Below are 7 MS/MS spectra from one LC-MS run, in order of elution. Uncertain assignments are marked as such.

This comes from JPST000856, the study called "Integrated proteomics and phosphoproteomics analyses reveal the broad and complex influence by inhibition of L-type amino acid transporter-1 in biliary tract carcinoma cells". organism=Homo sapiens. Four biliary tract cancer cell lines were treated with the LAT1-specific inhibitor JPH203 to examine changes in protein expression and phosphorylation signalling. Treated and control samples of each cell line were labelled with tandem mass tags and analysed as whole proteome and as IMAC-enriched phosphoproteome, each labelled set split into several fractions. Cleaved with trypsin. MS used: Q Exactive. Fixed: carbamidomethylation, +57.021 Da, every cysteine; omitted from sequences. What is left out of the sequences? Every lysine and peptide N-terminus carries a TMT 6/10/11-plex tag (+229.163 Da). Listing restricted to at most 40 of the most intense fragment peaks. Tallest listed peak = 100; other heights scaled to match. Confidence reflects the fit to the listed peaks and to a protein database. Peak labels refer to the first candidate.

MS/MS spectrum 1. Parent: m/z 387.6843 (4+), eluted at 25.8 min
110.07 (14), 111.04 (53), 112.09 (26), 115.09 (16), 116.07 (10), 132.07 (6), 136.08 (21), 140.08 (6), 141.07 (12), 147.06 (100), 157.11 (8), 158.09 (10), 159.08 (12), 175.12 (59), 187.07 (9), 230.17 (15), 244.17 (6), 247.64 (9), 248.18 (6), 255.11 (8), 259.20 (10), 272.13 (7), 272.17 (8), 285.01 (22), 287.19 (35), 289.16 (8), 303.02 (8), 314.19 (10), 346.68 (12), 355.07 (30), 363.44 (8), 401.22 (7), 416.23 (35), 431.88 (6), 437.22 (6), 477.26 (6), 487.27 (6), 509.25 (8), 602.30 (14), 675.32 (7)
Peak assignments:
ion	m/z
y1	175.12
y3(2+)	247.64
b1	287.19
b2	416.23
b3	487.27
b4	602.30
b6(2+)	437.22
y1-H2O	157.11
y1-NH3	158.09
y2-NH3	314.19
y3-NH3	477.26
y4-H3PO4(2+)	289.16
y5-H3PO4(2+)	346.68
a1	259.20
immonium R-NH3	112.09
immonium Y	136.08
tag ion	230.17
Candidate: GEADRDT[Phospho]YRR
Estimated confidence: almost certain
Formula: C57[13C]4H100N20[15N]O24P; Calculated monoisotopic mass: 1546.7092 Da; Precursor error: -0.7 ppm; Protein's organism: Homo sapiens; Order not shown by the fragments: R5-D6, Y8-R9

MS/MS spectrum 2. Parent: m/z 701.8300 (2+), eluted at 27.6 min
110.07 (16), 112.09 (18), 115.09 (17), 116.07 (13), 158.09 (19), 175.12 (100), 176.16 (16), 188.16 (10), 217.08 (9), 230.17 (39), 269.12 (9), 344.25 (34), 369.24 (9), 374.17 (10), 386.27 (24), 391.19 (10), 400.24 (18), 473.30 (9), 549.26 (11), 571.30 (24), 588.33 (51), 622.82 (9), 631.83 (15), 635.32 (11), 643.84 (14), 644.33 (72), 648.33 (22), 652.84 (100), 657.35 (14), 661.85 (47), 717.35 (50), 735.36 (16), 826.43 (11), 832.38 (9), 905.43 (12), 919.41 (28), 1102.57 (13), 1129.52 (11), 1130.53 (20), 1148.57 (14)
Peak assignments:
ion	m/z
y1	175.12
y3	391.19
y5	549.26
y6	648.33
b1	386.27
b2	473.30
b3	588.33
y1-NH3	158.09
y3-NH3	374.17
y7-H3PO4	717.35
y8-H3PO4	832.38
y9-H3PO4	919.41
b3-NH3	571.30
b4-H3PO4	657.35
parent-H3PO4(2+)	652.84
internal-SE	217.08
immonium R-NH3	112.09
tag ion	230.17
Candidate: RSDS[Phospho]VSASER
Estimated confidence: almost certain
Formula: C49[13C]4H93N17[15N]O24P; Calculated monoisotopic mass: 1401.6452 Da; Precursor error: +0.2 ppm; Protein's organism: Homo sapiens; Order not shown by the fragments: S6-A7, S8-E9

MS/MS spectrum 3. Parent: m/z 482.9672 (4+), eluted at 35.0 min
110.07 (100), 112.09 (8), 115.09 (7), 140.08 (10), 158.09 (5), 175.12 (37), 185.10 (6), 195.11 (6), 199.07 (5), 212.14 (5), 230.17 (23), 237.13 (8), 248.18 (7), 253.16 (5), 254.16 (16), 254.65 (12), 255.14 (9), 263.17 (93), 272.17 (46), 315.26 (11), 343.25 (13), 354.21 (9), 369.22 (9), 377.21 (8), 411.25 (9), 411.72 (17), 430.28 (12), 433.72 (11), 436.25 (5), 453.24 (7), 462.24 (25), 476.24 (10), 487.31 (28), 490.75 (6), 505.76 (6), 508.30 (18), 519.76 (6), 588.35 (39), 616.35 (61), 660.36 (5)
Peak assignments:
ion	m/z
y1	175.12
y2	272.17
y4(2+)	263.17
b1	343.25
b2	430.28
b3	487.31
b4	616.35
b5(2+)	377.21
y1-NH3	158.09
y2-H2O	254.16
y2-NH3	255.14
y3-NH3	411.25
y4-NH3	508.30
y4-NH3(2+)	254.65
b6-H3PO4(2+)	411.72
b7-H3PO4(2+)	476.24
b8-H3PO4(2+)	519.76
a1	315.26
a4	588.35
immonium H	110.07
immonium R-NH3	112.09
tag ion	230.17
Candidate: LSGEHS[Phospho]ESST[Phospho]PRPR
Estimated confidence: more likely than not
Other possibilities: LSGEHS[Phospho]ESS[Phospho]TPRPR [less likely]; LSGEHS[Phospho]ES[Phospho]STPRPR [less likely]
Protein's organism: Homo sapiens

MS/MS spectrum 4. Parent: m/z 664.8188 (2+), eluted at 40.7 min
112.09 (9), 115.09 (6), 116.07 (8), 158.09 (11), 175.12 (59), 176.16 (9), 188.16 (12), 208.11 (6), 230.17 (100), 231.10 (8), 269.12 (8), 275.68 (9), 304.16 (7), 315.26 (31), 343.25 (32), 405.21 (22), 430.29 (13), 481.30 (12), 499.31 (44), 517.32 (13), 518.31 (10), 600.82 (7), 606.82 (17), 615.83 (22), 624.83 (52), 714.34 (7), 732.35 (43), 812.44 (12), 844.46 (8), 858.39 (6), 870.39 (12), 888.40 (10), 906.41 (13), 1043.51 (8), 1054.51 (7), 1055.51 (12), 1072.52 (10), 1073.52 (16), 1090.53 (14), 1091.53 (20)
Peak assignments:
ion	m/z
y1	175.12
y2	304.16
y3	405.21
y6	732.35
b1	343.25
b2	430.29
y1-NH3	158.09
y6-H2O	714.34
y8-H3PO4	888.40
b3-H3PO4	499.31
b6-H2O	906.41
a1	315.26
parent-H3PO4(2+)	615.83
internal-TE	231.10
immonium R-NH3	112.09
tag ion	230.17
Candidate: ISS[Phospho]PTETER
Estimated confidence: highly likely
Formula: C49[13C]4H91N13[15N]O23P; Calculated monoisotopic mass: 1327.6224 Da; Precursor error: +0.5 ppm; Protein's organism: Homo sapiens; Order not shown by the fragments: P4-E6

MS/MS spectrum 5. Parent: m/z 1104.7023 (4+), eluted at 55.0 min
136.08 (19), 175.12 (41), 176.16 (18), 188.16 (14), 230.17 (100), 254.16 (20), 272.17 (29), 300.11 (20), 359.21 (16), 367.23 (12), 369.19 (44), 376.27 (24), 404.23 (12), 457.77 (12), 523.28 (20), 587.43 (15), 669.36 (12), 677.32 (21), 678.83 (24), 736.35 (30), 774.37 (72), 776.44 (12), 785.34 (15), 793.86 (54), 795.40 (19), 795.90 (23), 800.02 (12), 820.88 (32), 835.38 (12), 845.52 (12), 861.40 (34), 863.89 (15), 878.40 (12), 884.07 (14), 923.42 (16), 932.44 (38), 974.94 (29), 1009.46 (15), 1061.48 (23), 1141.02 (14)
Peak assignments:
ion	m/z
y1	175.12
y3	404.23
y6	677.32
y7	774.37
y8	861.40
y9	932.44
y10	1061.48
b1	359.21
b6	923.42
b8(2+)	669.36
b10(2+)	795.40
immonium Y	136.08
tag ion	230.17
b10(2+) M+1	795.90
Candidate: EYGSQEGKHDYDDSSEEQS[Phospho]AEDS[Phospho]YEASPGSETQR
Estimated confidence: less likely
Other possibilities: EYGSQEGKHDYDDS[Phospho]SEEQSAEDS[Phospho]YEASPGSETQR [less likely]; EYGSQEGKHDYDDSS[Phospho]EEQSAEDS[Phospho]YEASPGSETQR [less likely]; EYGSQEGKHDYDDS[Phospho]SEEQS[Phospho]AEDSYEASPGSETQR [less likely]

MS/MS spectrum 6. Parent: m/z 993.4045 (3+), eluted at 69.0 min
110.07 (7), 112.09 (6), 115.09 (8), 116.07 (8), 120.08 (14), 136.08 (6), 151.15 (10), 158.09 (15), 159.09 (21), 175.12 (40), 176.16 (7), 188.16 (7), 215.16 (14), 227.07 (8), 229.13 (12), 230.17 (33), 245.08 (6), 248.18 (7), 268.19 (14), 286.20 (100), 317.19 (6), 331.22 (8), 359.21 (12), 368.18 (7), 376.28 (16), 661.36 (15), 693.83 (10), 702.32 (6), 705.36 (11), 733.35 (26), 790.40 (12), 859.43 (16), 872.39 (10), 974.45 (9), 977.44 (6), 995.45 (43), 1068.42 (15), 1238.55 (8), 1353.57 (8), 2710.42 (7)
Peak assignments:
ion	m/z
y1	175.12
y3	317.19
y7	661.36
y8	790.40
b1	359.21
b5	733.35
b7	995.45
b9	1238.55
b10	1353.57
y1-NH3	158.09
y2-NH3	229.13
y9-H3PO4	859.43
y10-H3PO4	974.45
b7-H2O	977.44
a1	331.22
a5	705.36
internal-DE-H2O	227.07
internal-DE	245.08
immonium R-NH3	112.09
immonium F	120.08
immonium W	159.09
tag ion	230.17
Candidate: EGSTEFDWGDETS[Phospho]RDS[Phospho]EASSVAAR
Estimated confidence: about even
Other possibilities: EGSTEFDWGDET[Phospho]SRDS[Phospho]EASSVAAR [about even]
Protein's organism: Homo sapiens

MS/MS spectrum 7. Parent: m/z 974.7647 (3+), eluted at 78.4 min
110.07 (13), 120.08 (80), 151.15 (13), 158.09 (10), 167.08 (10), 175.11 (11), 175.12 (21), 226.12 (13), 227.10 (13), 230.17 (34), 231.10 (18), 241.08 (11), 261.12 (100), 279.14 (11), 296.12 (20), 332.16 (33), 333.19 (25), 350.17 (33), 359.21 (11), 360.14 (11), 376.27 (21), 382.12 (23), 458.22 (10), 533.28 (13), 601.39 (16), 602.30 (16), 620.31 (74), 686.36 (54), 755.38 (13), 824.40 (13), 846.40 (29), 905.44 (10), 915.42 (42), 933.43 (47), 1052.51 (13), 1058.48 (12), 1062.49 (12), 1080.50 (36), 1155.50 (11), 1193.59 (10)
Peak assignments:
ion	m/z
y1	175.12
y3	333.19
y6	686.36
b1	359.21
b3	533.28
b4	620.31
b6	846.40
b7	933.43
b8	1080.50
b9	1193.59
y1-NH3	158.09
y7-H3PO4	755.38
y10-H3PO4	1058.48
b4-H2O	602.30
b7-H2O	915.42
b8-H2O	1062.49
a7	905.44
a8	1052.51
internal-PQ	226.12
internal-PE	227.10
internal-TE	231.10
internal-TEE	360.14
immonium F	120.08
tag ion	230.17
Candidate: ESSSPESFITEEVDESSS[Phospho]PQQGTR
Estimated confidence: highly likely
Formula: C114[13C]4H186N30[15N]O53P; Calculated monoisotopic mass: 2921.2654 Da; Precursor error: +2.3 ppm; Protein's organism: Homo sapiens; Order not shown by the fragments: P5-E6, T10-S18, P19-Q21, G22-T23